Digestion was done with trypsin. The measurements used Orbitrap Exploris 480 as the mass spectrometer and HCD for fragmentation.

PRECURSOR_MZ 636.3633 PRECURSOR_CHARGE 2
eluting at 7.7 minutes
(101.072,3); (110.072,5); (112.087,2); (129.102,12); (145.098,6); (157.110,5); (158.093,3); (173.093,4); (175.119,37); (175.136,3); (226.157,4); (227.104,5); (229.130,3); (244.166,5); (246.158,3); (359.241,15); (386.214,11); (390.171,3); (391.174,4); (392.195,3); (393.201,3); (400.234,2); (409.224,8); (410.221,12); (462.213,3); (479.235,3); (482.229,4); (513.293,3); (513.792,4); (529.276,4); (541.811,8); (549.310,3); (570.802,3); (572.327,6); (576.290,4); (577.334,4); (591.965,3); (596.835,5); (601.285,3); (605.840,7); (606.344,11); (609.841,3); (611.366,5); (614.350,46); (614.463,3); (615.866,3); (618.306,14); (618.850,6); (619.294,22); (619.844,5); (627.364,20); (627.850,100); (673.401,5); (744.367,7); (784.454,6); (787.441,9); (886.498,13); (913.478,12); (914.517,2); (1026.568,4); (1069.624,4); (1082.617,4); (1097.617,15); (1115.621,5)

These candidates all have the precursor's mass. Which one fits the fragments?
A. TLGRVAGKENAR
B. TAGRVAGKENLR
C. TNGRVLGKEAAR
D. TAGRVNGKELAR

D, i.e. TAGRVNGKELAR. Matched b and y ions stand at 6 for A, 7 for B, 6 for C and 14 for D.

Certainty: 0.99
Peak annotations:
ion	m/z
imm R-NH3	112.087
a2	145.098
y1-H2O	157.110
y1-NH3	158.093
b2	173.093
y1	175.119
y2-NH3	229.130
y2	246.158
y3	359.241
b4	386.214
y9-NH3++	513.293
b10++	513.792
y10-NH3++	541.811
b11++	549.310
y11-NH3++	577.334
precursor-H2O++	627.364
precursor-NH3++	627.850
y6	673.401
b8	784.454
y7	787.441
y8	886.498
b9	913.478
b10	1026.568
y10-NH3	1082.617
b11	1097.617